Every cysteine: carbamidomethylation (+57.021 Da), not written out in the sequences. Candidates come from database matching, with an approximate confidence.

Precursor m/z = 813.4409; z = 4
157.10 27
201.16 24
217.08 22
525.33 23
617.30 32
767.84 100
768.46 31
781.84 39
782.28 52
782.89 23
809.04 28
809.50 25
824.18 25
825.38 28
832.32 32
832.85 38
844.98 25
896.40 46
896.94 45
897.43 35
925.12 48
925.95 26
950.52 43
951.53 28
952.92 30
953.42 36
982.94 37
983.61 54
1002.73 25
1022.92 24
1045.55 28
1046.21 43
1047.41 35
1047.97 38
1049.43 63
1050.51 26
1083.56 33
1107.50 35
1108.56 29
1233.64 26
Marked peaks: 781.84 = y14++, 832.85 = y15++, 896.40 = y16++, 953.42 = y17++, 1045.55 = y19++, 767.84 = y21+++, 1022.92 = y28+++, 950.52 = b9, 1049.43 = b10, 525.33 = b10++, 1233.64 = b12, 617.30 = b12++, 844.98 = b16++, 157.10 = a2, 809.04 = precursor-H2O++++, 951.53 = b9 isotope, 1050.51 = b10 isotope
Proposed sequence: ALTGHLEEVVLALLKTPAQFDADELRAAMK (very likely, 90%)
Calculated monoisotopic mass: 3249.7431 Da | Mass error: -2.7 ppm | Explained intensity: 45% | Source protein: Annexin A1 (ANXA1, P04083) | Position in protein: 99-128 | Protein's organism: Homo sapiens | Precursor neutral mass: 3249.734 Da

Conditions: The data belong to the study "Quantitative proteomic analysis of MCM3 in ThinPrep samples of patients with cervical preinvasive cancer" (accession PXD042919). The analysed material came from Homo sapiens. Pilot clinical proteomics study testing whether proteins measured in residual ThinPrep cervical cytology samples (notably MCM3 and EVPL) can discriminate women with no lesion (NILM), ASC-US and low-grade lesion or worse (≥LSIL). These runs are the label-free DDA shotgun analyses of individual patient ThinPrep samples, measured in monthly batches on two Orbitrap instruments; targeted PRM was used for quantification. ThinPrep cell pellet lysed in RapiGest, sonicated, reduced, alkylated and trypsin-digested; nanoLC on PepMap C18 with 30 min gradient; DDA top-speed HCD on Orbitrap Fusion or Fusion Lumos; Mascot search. The sample: material: cervical cytology cells (ThinPrep liquid-based sample); method: Orbitrap Fusion, DDA. Protease for the digest: trypsin. Fragments were measured at unit resolution, so match them within 0.5 m/z.